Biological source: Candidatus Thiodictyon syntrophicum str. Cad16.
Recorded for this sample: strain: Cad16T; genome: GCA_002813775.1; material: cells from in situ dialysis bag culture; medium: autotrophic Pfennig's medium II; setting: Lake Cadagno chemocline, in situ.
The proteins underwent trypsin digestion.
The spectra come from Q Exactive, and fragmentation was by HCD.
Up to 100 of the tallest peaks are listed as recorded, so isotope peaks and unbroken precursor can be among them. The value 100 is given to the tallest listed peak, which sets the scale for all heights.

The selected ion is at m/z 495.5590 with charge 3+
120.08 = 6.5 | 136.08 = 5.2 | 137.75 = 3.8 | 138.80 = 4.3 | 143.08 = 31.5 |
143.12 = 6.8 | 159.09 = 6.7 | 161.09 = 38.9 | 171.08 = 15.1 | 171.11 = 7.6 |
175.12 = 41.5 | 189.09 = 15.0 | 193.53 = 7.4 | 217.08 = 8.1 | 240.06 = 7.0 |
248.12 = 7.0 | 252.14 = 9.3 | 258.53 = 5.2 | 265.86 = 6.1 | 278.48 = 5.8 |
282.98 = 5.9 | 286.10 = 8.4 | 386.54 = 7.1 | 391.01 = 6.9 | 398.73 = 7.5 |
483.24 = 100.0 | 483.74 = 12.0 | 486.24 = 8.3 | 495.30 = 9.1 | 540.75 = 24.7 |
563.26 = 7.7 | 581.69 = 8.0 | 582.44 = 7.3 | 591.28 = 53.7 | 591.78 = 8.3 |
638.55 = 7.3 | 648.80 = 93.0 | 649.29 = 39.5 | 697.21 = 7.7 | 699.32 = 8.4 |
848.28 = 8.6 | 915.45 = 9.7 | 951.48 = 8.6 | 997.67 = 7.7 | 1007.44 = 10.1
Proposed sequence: STDTDGLYEGRDR
ID confidence: 0.99
Modified residues: none
Calculated monoisotopic mass: 1483.6539 Da
Matched intensity: 71%
Bond coverage: 7 of 12
From protein: Catalase-peroxidase (katG, A0A2K8U2Z3)
Protein positions: 670-682
Species: Candidatus Thiodictyon
Residues whose order the peaks leave open: G6-E9, G10-D12
Identified fragments:
| m/z | ion |
|---|---|
| 136.08 | imm. Y |
| 143.12 | internal GL-CO |
| 161.09 | a2 |
| 171.08 | b2-H2O |
| 171.11 | internal GL |
| 175.12 | y1 |
| 189.09 | b2 |
| 217.08 | internal TD |
| 252.14 | y4++ |
| 286.10 | b3-H2O |
| 483.24 | y8++ |
| 483.74 | y8++ iso1 |
| 486.24 | y4-NH3 |
| 540.75 | y9++ |
| 591.28 | y10++ |
| 591.78 | y10++ iso1 |
| 648.80 | y11++ |
| 649.29 | y11++ iso1 |
| 699.32 | y12++ |